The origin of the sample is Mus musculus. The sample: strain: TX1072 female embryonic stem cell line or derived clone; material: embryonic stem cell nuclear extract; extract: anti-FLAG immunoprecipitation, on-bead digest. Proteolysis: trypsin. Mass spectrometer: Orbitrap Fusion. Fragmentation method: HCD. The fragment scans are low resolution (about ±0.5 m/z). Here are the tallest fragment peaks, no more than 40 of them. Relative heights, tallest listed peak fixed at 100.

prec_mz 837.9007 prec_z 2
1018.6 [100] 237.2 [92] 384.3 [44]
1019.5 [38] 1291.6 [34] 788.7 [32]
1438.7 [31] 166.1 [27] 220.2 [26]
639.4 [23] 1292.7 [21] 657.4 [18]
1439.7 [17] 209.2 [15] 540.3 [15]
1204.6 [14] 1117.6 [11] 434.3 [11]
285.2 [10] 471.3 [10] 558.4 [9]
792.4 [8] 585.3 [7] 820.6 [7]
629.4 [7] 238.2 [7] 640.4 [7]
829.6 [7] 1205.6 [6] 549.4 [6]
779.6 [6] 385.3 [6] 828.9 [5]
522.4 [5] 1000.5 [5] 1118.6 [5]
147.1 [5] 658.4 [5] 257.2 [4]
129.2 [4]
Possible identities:
1. VHFSSVPENEDSSLK (very high, 99%)
Theoretical neutral mass: 1673.7897 Da
Bond coverage: 10 of 14
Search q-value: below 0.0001
Source protein: Protein Shroom3 (Shroom3, Q9QXN0)
Protein's organism: Mus musculus
Peak identities: y1 = 147.1, y4 = 434.3, y5 = 549.4, y7 = 792.4, y9 = 1018.6, y10 = 1117.6, y11 = 1204.6, y12 = 1291.6, y13 = 1438.7, y14^2+ = 788.7, b2 = 237.2, b3 = 384.3, b4 = 471.3, b5 = 558.4, b6 = 657.4, y1-H2O = 129.2, y9-H2O = 1000.5, y14-H2O^2+ = 779.6, b2-NH3 = 220.2, b5-H2O = 540.3, b6-H2O = 639.4, a2 = 209.2, a6 = 629.4, precursor-H2O^2+ = 828.9, b3 isotope = 385.3, b6-H2O isotope = 640.4, b6 isotope = 658.4, y9 isotope = 1019.5, y10 isotope = 1118.6, y11 isotope = 1205.6, y12 isotope = 1292.7, y13 isotope = 1439.7